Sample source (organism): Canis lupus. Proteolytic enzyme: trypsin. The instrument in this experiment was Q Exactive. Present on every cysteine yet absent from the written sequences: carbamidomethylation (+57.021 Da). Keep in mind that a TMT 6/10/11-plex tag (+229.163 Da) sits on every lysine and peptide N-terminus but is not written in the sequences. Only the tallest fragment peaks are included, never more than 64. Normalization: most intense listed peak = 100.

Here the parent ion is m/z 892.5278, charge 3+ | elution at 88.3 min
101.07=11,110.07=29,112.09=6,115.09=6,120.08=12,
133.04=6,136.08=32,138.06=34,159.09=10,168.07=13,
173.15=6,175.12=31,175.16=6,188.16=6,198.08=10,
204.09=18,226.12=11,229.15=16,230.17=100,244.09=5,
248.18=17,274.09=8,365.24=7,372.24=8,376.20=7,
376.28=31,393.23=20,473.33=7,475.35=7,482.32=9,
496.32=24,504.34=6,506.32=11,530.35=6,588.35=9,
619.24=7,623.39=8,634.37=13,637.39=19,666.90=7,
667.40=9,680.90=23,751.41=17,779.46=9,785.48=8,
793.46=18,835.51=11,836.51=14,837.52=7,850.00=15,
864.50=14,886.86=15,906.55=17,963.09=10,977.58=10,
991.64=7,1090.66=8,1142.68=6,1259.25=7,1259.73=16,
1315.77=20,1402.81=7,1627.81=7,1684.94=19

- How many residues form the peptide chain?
  Number of residues: 19.

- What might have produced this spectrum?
  - YLQKPGQSPQLLIYLVSNR, probability 0.99

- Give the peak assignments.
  {"101.07": "imm. Q", "112.09": "imm. R-NH3", "136.08": "imm. Y", "175.12": "y1", "226.12": "int. PQ", "230.17": "intact tag", "365.24": "a1", "376.20": "y3", "393.23": "b1", "496.32": "b4²⁺", "506.32": "b2", "588.35": "y5", "634.37": "b3", "637.39": "b7²⁺", "680.90": "b8²⁺", "751.41": "y6", "793.46": "b10²⁺", "850.00": "b11²⁺", "864.50": "y7", "886.86": "parent-NH3³⁺", "906.55": "b12²⁺", "963.09": "b13²⁺", "977.58": "y8", "991.64": "b4", "1090.66": "y9", "1315.77": "y11", "1402.81": "y12", "1684.94": "y15"}

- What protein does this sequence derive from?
  Ig-like domain-containing protein (A0A8C0MNX0), residues 41 to 59; the same sequence is also encoded elsewhere (other genes: 2).

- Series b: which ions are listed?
  b1, b2, b3, b4, b7, b8, b10, b11, b12 and b13.